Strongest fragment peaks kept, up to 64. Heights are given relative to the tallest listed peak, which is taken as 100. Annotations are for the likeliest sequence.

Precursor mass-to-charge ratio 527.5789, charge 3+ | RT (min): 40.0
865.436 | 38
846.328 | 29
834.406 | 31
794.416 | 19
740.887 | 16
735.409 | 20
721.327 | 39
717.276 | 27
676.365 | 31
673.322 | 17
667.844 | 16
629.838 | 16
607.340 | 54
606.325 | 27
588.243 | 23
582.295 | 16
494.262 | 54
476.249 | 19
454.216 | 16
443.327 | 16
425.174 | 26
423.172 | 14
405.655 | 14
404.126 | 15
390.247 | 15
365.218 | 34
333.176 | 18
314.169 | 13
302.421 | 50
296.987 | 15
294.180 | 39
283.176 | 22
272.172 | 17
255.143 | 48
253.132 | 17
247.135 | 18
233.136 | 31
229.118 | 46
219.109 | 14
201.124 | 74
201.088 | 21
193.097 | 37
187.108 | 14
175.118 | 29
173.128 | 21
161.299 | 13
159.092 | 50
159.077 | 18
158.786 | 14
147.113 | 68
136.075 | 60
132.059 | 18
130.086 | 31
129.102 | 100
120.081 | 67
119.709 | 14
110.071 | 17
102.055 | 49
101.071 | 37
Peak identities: 147.113 y1 +K, 294.180 y2 +F, 365.218 y3 +A, 494.262 y4 +E, 607.340 y5 +I, 735.409 y6 +Q, 425.174 b3 +TEH(+57.02), 588.243 b4 +Y, 717.276 b5 +E, 846.328 b6 +E, 129.102 y1-H2O, 130.086 y1-NH3, 476.249 y4-H2O, 314.169 IEA internal, 101.071 imm. Q, 102.055 imm. E, 110.071 imm. H, 120.081 imm. F, 136.075 imm. Y
Leading candidate: TEH(+57.02)YEEQIEAFK
Confidence: tentative, 45%
Competing matches: (+57.02)-TEHYEEQIEAFK, speculative, 35%; TE(+57.02)HYEEQIEAFK, speculative, 5%
Localization is not certain.
Protein match: Complement component C9 (C9, P02748); Protein positions: 214-225; Taxon: Homo sapiens

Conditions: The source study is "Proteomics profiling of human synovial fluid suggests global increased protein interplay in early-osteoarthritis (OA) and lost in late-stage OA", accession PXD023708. Origin (species): Homo sapiens. Conditions of this sample: material: synovial fluid; clinical group: knee osteoarthritis. Proteins were proteolysed with trypsin. The instrument in this experiment was Q Exactive HF-X; ions were fragmented by HCD.